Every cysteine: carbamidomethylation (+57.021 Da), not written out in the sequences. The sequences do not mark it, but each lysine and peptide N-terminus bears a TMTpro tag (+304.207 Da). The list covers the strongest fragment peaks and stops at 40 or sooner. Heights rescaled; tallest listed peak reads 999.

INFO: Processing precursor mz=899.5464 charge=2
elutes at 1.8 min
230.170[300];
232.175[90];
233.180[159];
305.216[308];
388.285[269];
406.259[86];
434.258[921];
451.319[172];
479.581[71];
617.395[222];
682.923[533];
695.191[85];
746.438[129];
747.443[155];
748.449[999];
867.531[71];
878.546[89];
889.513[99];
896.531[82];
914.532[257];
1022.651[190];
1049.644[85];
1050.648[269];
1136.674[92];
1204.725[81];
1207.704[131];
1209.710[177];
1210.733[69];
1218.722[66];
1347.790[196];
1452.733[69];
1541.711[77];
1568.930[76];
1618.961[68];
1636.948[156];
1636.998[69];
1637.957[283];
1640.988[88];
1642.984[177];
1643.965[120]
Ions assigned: 451.319 is y1 +K, 748.449 is y4 +PAE, 682.923 is y7^2+ +PSK, 434.258 is b1 +E, 1050.648 is b4 +PSK, 1218.722 is b6 +PA, 1347.790 is b7 +E, 406.259 is a1, 1022.651 is a4, 617.395 is internal-PSK, 914.532 is internal-PSKPAE, 305.216 is whole tag
Best match: EPSKPAEK
Posterior probability: 80%

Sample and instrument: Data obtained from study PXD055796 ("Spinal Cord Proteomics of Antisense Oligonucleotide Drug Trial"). Biological source: Homo sapiens. Experimental condition: run type: fraction series; material: spinal cord tissue; extract: high-pH reversed-phase peptide fraction; fraction: 86. Protease for the digest: trypsin. Mass spectrometer Orbitrap Astral, fragmentation HCD.